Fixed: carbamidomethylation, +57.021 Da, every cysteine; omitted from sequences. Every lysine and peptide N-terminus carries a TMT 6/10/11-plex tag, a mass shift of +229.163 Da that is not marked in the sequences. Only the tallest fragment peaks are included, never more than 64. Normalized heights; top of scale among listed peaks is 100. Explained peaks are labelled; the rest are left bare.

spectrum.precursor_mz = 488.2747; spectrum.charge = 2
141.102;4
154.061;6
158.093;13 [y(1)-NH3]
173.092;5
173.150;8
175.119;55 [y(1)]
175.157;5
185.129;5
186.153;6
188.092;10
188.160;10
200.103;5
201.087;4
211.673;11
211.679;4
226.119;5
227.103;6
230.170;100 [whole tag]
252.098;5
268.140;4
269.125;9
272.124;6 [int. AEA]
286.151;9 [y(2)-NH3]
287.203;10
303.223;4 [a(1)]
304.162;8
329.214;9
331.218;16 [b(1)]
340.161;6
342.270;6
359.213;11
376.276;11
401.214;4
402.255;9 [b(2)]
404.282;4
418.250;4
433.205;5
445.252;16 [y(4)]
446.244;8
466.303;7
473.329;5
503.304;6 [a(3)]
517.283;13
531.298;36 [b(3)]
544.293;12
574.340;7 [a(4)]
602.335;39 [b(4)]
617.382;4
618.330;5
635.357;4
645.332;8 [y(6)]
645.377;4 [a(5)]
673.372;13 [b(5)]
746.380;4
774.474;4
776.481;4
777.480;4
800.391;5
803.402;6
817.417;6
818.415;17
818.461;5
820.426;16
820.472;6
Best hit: TAEAAQR [0.98]
PTMs: only the fixed ones | Chemical formula: C37[13C]4H71N12[15N]O14 | Protein: Acetyl-CoA acetyltransferase, mitochondrial (Acat1, Q8QZT1) | Location: 294-300

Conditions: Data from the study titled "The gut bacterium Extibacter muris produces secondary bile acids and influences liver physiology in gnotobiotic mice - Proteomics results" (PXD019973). Sample: Mus musculus. Liver lysed in urea/CHAPS buffer, desalted, TMT-10-plex labelled; nano-UPLC (C18, 150 min gradient) on Q Exactive HF; search against mouse UniProt in ProteomeDiscoverer 2.2. Protein digestion was performed with trypsin. Recorded on Q Exactive HF.